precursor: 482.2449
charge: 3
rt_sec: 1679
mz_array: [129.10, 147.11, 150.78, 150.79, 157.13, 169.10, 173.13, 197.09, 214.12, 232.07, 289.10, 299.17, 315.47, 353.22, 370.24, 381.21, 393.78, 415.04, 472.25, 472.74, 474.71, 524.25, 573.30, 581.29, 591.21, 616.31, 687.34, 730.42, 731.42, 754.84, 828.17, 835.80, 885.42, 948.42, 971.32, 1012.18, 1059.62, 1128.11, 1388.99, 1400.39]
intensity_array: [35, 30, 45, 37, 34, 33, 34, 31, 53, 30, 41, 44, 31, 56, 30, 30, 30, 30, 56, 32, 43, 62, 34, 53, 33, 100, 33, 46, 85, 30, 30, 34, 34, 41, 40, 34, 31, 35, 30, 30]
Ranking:
1. VNALVNM[Oxidation]NTSHTK (99%)
Modifications: oxidation on M7 | Chemical formula: C59H101N19O21S | Error: -0.8 ppm | Backbone bonds with an ion: 7 of 12 | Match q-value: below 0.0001 | Neutral mass: 1443.713 Da | Order taken from the database: V1-N2, A3-L4, N6-M7, S10-T12
Ions assigned: 129.10: y1-H2O, 147.11: y1, 197.09: b2-NH3, 214.12: b2, 299.17: int(NAL), 381.21: b4-NH3, 472.25: y4, 474.71: y8(2+), 524.25: y9(2+), 573.30: y5, 616.31: y11(2+), 687.34: y6, 948.42: y8

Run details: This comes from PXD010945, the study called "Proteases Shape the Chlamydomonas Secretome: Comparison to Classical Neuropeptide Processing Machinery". The sample comes from Chlamydomonas reinhardtii. The protein sample was treated with trypsin for digestion. MS used: Orbitrap Fusion.